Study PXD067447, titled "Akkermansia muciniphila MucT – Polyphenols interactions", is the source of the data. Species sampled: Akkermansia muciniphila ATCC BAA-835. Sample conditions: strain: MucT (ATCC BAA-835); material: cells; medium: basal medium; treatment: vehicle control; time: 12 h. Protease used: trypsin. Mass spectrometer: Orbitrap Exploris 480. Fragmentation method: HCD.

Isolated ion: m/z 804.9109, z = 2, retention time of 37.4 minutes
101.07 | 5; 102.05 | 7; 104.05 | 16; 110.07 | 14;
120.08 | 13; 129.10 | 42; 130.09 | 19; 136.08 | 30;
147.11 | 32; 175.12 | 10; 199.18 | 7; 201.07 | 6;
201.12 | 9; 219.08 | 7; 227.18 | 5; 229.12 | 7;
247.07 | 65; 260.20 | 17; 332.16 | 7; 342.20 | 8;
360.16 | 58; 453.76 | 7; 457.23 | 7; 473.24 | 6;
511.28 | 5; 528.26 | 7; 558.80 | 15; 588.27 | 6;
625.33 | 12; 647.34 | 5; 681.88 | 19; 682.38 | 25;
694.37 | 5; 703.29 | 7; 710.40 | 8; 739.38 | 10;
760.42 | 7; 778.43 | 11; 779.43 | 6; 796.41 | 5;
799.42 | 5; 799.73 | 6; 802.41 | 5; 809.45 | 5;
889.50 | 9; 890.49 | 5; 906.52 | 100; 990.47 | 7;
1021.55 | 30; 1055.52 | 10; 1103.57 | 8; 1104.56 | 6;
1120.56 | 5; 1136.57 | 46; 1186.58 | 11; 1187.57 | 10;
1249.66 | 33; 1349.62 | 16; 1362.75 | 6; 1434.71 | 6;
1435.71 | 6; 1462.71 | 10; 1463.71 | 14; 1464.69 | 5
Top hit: MDILDDPVRMYLK - almost certain, 99%
Modifications: none; Formula: C71H117N17O21S2; Error: +1.3 ppm; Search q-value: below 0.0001; Protein: RNA polymerase sigma factor SigA (sigA, B2UM02); Species: Akkermansia muciniphila; Precursor neutral mass: 1607.807 Da
Interpreted peaks:
| m/z | ion |
|---|---|
| 104.05 | Imm-M |
| 129.10 | y1-H2O |
| 130.09 | y1-NH3 |
| 136.08 | Imm-Y |
| 147.11 | y1 |
| 199.18 | internal IL-CO |
| 201.12 | internal DI-CO |
| 219.08 | a2 |
| 227.18 | internal IL |
| 229.12 | internal DI |
| 247.07 | b2 |
| 260.20 | y2 |
| 332.16 | a3 |
| 342.20 | internal DIL |
| 360.16 | b3 |
| 453.76 | y7++ |
| 457.23 | internal DILD |
| 473.24 | b4 |
| 511.28 | y8++ |
| 528.26 | b9++ |
| 588.27 | b5 |
| 625.33 | y10++ |
| 647.34 | internal PVRMY |
| 681.88 | y11++ |
| 682.38 | y11++ isotope |
| 703.29 | b6 |
| 710.40 | y5 |
| 739.38 | y12++ |
| 760.42 | internal PVRMYL |
| 889.50 | y7-NH3 |
| 906.52 | y7 |
| 1021.55 | y8 |
| 1055.52 | b9 |
| 1136.57 | y9 |
| 1249.66 | y10 |
| 1349.62 | b11 |
| 1362.75 | y11 |
| 1434.71 | a12 |
| 1435.71 | a12 isotope |
| 1462.71 | b12 |
| 1463.71 | b12 isotope |